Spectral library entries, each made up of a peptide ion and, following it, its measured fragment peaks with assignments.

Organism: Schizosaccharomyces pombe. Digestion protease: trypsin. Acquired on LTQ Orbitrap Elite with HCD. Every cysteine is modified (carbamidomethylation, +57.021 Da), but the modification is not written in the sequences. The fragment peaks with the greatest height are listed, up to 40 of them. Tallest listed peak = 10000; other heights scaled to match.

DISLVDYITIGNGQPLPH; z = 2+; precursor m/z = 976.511
    201.124 <2638> a2
    253.129 <3114> y2
    298.140 <2805> b3-H2O
    300.155 <2730>
    316.151 <2335> b3
    389.181 <3184>
    411.227 <4762> b4-H2O
    429.235 <3583> b4
    463.268 <5754> y4
    598.291 <2300>
    667.344 <1911>
    819.415 <8296> y8
    845.371 <2714>
    853.869 <2770>
    932.480 <3874>
    958.485 <2986>
    967.452 <2540>
    1002.504 <2674> b9-H2O
    1007.463 <5593>
    1020.504 <2856>
    1033.549 <7700> y10
    1061.499 <2049>
    1094.514 <3291>
    1137.537 <2574>
    1146.638 <6616> y11
    1163.824 <1885>
    1191.554 <2276>
    1206.574 <2923>
    1218.237 <2833>
    1223.560 <8815>
    1223.930 <7496>
    1224.246 <4758>
    1224.543 <5214>
    1242.581 <2728>
    1243.263 <3098>
    1309.680 <3326> y12
    1424.719 <10000> y13
    1489.759 <2284> b14
    1523.796 <2759> y14
    1538.671 <3647>
Assignment confidence: 99%